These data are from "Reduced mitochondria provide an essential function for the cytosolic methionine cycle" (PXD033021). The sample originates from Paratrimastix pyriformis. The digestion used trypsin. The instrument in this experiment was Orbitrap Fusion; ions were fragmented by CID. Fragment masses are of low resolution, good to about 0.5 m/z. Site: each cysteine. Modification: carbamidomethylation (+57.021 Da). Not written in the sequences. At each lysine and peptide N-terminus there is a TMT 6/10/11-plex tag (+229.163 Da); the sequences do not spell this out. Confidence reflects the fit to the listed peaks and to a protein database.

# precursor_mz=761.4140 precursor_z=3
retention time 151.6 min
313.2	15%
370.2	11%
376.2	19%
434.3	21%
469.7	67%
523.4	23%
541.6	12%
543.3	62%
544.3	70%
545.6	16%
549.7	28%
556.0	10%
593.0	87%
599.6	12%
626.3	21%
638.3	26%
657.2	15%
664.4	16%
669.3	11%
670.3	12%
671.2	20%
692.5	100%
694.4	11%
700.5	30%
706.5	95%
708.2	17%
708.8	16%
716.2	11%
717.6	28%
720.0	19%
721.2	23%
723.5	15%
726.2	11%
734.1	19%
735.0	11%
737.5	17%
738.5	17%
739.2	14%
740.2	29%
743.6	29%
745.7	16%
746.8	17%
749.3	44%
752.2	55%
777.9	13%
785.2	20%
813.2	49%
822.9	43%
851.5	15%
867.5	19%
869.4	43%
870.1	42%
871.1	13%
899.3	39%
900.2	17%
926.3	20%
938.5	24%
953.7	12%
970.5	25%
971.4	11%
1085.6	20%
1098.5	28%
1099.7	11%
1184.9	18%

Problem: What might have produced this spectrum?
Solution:
1. AIPDLQAFVQANM[+15.9949]DKF (confident, 99%)

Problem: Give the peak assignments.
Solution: 523.4 (y2), 543.3 (b8++), 593.0 (b9++), 599.6 (y8++), 626.3 (b4), 638.3 (y3), 657.2 (b10++), 692.5 (b11++), 708.8 (y10++), 749.3 (b12++), 785.2 (y4), 822.9 (b13++), 867.5 (b6), 899.3 (y5), 900.2 (y5 isotope), 938.5 (b7), 970.5 (y6), 971.4 (y6 isotope), 1085.6 (b8), 1098.5 (y7), 1099.7 (y7 isotope)

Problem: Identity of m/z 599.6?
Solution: The signal at m/z 599.6 corresponds to y8++, namely the last 8 residues (VQANMDKF), charge 2+.